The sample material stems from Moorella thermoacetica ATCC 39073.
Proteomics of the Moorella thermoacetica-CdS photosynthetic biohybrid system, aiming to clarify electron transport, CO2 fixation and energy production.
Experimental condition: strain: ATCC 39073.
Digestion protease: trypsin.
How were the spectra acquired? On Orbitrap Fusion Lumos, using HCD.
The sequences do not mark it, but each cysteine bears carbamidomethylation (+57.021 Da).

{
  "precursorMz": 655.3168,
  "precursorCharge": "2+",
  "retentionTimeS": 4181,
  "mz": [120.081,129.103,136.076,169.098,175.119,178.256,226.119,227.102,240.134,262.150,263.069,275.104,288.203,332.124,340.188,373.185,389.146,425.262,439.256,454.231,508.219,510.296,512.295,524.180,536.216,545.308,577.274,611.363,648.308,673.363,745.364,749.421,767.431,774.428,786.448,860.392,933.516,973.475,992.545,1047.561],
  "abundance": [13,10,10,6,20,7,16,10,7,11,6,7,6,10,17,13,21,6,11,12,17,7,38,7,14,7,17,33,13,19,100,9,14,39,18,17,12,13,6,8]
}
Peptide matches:
* [-17.0265]-QYGGFYVSHIR: 90%
Mods: cyclisation to pyroglutamate on the N-terminus; Elemental formula: C62H84N16O16; Monoisotopic mass: 1308.6251 Da; Error: -4.6 ppm; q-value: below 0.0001; Order taken from the database: Q1-Y2
Peak annotations:
  774.43 y6
  512.30 y4
  611.36 y5
  389.15 b4
  175.12 y1
  508.22 a5
  536.22 b5
  120.08 imm F
  332.12 b3
  136.08 imm Y
  275.10 b2
  288.20 y2
  425.26 y3
Likely also present: EKPELVAPQLDPAWESR [z=3] - y2 262.15, y4 577.27, y5 648.31, y6 745.36, b7 767.43, y7 860.39, y8 973.48, b9 992.55